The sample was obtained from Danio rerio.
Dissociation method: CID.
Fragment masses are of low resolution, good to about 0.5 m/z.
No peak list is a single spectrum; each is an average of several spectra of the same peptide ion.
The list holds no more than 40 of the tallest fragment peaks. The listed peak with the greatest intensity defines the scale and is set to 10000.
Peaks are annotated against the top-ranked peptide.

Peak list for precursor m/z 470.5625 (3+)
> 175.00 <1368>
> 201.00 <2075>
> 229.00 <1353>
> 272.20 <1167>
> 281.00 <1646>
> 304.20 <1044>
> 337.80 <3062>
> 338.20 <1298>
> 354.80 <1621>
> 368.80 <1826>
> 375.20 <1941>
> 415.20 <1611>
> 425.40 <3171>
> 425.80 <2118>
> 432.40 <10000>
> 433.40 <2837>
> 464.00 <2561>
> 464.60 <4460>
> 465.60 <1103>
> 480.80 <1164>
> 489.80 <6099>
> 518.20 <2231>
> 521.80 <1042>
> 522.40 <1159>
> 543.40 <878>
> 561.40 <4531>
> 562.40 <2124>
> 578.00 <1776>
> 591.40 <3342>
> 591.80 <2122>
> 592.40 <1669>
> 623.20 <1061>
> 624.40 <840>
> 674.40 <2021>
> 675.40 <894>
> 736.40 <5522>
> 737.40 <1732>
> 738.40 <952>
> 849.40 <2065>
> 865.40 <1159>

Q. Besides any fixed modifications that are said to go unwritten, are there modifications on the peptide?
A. Yes, the peptide has carbamidomethylation on C4.

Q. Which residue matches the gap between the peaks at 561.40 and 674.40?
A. Taking the difference yields 113.00, in agreement with leucine or isoleucine (L/I), residue mass 113.08.

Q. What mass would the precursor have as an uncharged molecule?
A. The value is 1408.666 Da, the product of (m/z − 1.00728) and 3.

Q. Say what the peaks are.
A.
- 175.00: y(1)+ +R
- 304.20: y(2)+ +E
- 375.20: y(3)+ +A
- 432.40: y(4)+ +G
- 561.40: y(5)+ +E
- 674.40: y(6)+ +I
- 337.80: y(6)++
- 591.40: y(10)++
- 229.00: b(2)+ +DL
- 623.20: b(5)+ +SC[Carbamidomethyl]F
- 736.40: b(6)+ +I
- 368.80: b(6)++
- 849.40: b(7)+ +I
- 425.40: b(7)++
- 489.80: b(8)++ +E
- 518.20: b(9)++ +G
- 415.20: y(4)-NH3+
- 543.40: y(5)-H2O+
- 480.80: b(8)-H2O++
- 464.60: p-H2O+++
- 433.40: y(4)+ isotope
- 562.40: y(5)+ isotope
- 675.40: y(6)+ isotope
- 737.40: b(6)+ isotope

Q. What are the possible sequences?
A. DLSC[Carbamidomethyl]FIIEGAER
Assignment confidence: confident, 99%

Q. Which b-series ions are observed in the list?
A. b2, b5, b6, b7, b8 and b9.

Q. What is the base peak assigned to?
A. For m/z 432.40, the assignment is y(4)+: the last 4 residues (GAER), charge 1+.